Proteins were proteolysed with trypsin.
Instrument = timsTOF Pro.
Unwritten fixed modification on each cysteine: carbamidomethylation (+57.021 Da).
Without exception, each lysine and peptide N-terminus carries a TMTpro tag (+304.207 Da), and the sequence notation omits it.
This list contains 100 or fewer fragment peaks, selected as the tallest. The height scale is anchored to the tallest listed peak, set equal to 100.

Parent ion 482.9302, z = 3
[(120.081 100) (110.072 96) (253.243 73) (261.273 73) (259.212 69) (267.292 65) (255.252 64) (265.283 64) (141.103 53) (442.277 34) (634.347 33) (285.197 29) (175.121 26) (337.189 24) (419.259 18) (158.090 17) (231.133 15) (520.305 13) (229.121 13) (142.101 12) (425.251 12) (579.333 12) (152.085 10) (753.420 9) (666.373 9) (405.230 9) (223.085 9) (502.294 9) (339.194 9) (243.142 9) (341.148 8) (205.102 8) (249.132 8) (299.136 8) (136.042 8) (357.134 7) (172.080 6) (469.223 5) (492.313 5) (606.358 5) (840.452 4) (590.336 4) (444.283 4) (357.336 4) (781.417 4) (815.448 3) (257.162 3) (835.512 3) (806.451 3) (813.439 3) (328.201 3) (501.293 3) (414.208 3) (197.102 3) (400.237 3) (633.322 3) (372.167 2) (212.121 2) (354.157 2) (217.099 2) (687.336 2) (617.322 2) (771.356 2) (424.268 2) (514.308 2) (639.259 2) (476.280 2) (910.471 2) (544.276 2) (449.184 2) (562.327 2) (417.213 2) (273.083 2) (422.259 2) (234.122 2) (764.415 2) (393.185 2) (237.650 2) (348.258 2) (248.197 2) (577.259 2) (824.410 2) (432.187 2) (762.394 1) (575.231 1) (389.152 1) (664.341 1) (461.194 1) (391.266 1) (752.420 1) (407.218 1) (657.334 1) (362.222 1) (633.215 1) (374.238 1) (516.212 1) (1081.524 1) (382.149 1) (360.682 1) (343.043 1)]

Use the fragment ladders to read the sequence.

In neutral form, the 3+ precursor at m/z 482.9302 has a mass of 1445.769 Da.

y-ion series, C-terminus onward, starting at 19.018 (water plus a proton):
y1 175.121: +156.103 = R
y(n) 442.277: +267.156 = a gap of unknown composition
y(n) 579.333: +137.056 = H
y(n) 666.373: +87.040 = S
y(n) 813.439: +147.066 = F
Spacing between the final y ion and MH+: 633.34 = a gap of unknown composition

From the N-terminus, the b series, with one proton (1.007) as its origin:
b1 419.259: +418.252 = N with the terminal +304.21
b2 520.305: +101.046 = T
b3 634.347: +114.042 = N
b4 781.417: +147.070 = F

Combined: NTNFSH(267.156 Da)R. These steps give only the mass of each gap.

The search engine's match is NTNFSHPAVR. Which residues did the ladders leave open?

Gap 267.156 -> PAV (267.158)
Peptide mass: 1445.770 Da (calculated).

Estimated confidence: very strong, 99%
Peak assignments:
120.081  Imm-F
110.072  Imm-H
442.277  y4
634.347  b3
175.121  y1
419.259  b1
158.090  y1-NH3
520.305  b2
425.251  y4-NH3
579.333  y5
753.420  a4
666.373  y6
502.294  b2-H2O
469.223  int FSHP
492.313  a2
606.358  a3
781.417  b4
257.162  y2-NH3
813.439  y7
328.201  y3-NH3
372.167  int FSH
354.157  int FSH-H2O
617.322  b3-NH3
424.268  y4-H2O
910.471  y8-NH3
393.185  int SHPA
391.266  a1
407.218  y7^2